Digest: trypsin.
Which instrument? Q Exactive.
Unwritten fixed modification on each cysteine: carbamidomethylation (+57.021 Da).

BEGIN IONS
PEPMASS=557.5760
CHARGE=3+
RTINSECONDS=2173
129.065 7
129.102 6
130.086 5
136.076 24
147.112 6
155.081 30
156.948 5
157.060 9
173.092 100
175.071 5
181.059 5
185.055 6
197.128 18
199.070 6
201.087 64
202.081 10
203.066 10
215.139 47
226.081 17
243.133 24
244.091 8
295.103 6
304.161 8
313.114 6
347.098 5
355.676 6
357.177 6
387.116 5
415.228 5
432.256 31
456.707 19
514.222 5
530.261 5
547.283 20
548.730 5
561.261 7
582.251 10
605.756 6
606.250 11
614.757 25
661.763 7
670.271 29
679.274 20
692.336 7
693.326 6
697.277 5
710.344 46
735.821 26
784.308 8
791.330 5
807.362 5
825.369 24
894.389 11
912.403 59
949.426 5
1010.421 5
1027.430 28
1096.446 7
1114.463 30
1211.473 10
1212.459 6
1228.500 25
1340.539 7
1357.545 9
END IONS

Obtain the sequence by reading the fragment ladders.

The precursor m/z of 557.5760 at charge 3+ translates to a neutral mass of 1669.706 Da.

Starting from water plus a proton (19.018), the y series reads from the C-terminus:
y1 147.112: +128.094 = K
y3 432.256: +285.144 = a gap that could be E + R, or V + W
y4 547.283: +115.027 = D
y5 710.344: +163.061 = Y
y6 825.369: +115.025 = D
y7 912.403: +87.034 = S
y8 1027.430: +115.027 = D
y9 1114.463: +87.033 = S
y10 1228.500: +114.037 = N
y11 1357.545: +129.045 = E
Mass difference, last y ion to MH+: 313.17 = residues left unassigned

So far the sequence reads <313.17>ENSDSDYD<285.144>K, with masses in place of the unread parts.

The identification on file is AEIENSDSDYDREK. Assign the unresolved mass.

AEI weighs 313.164, for the gap of 313.17.
RE weighs 285.144, for the gap of 285.144.
Its calculated mass is 1669.707 Da, and the precursor gives 1669.706.

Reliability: confident, 99%
Peaks accounted for:
147.112	y1
432.256	y3
547.283	y4
710.344	y5
355.676	y5++
825.369	y6
912.403	y7
456.707	y7++
1027.430	y8
514.222	y8++
1114.463	y9
1228.500	y10
614.757	y10++
1357.545	y11
679.274	y11++
735.821	y12++
201.087	b2
129.102	y1-H2O
130.086	y1-NH3
415.228	y3-NH3
530.261	y4-NH3
692.336	y5-H2O
693.326	y5-NH3
807.362	y6-H2O
894.389	y7-H2O
1096.446	y9-H2O
548.730	y9-H2O++
1211.473	y10-NH3
605.756	y10-H2O++
606.250	y10-NH3++
670.271	y11-H2O++
791.330	y13-H2O++
173.092	a2
175.071	internal SD-CO
185.055	internal SD-H2O
202.081	internal NS
203.066	internal SD
215.139	internal EI-CO
226.081	internal EN-H2O
243.133	internal EI
244.091	internal EN
357.177	internal IEN
136.076	imm. Y